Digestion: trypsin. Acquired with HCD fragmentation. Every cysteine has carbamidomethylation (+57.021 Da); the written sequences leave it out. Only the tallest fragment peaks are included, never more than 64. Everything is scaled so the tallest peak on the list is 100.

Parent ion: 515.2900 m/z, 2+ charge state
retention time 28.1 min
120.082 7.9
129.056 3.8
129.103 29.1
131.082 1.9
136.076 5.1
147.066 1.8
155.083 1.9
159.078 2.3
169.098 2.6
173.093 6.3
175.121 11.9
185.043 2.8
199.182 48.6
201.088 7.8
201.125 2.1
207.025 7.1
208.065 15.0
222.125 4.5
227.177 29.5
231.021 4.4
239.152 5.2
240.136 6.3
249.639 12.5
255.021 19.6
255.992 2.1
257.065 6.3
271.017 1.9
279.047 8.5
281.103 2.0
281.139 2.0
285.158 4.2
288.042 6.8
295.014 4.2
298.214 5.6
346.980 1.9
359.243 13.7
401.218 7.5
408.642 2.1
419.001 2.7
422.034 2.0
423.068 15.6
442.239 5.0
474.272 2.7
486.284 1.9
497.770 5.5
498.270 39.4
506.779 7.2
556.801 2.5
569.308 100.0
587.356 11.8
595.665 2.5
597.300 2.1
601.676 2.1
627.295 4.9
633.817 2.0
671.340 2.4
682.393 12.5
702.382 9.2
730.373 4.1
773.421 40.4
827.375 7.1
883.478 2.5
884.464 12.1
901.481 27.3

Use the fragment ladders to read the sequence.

Charge 2+ and m/z 515.2900 put the neutral mass of the precursor at 1028.565 Da.

Take water plus a proton (19.018) as the start and read the y series from the C-terminus:
y1 175.121: +156.103 = R
y3 359.243: +184.122 = tentatively A + L/I, order unknown
y4 474.272: +115.029 = D
y5 587.356: +113.084 = L/I
y6 702.382: +115.026 = D
y7 773.421: +71.039 = A
y8 901.481: +128.060 = Q
Subtracting the last y ion from MH+: 128.09 = K

From these steps alone: KQADLD(184.122 Da)R. Any L could be I.

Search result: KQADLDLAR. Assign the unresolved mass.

The gap of 184.122 is LA, calculated 184.121.
Its calculated mass is 1028.561 Da, and the precursor gives 1028.565.

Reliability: high, 99%
Ion assignments: 175.121 is y1, 359.243 is y3, 474.272 is y4, 587.356 is y5, 702.382 is y6, 773.421 is y7, 901.481 is y8, 671.340 is b6, 883.478 is y8-H2O, 442.239 is y8-H2O(2+), 239.152 is b2-H2O, 240.136 is b2-NH3, 506.779 is parent-NH3(2+)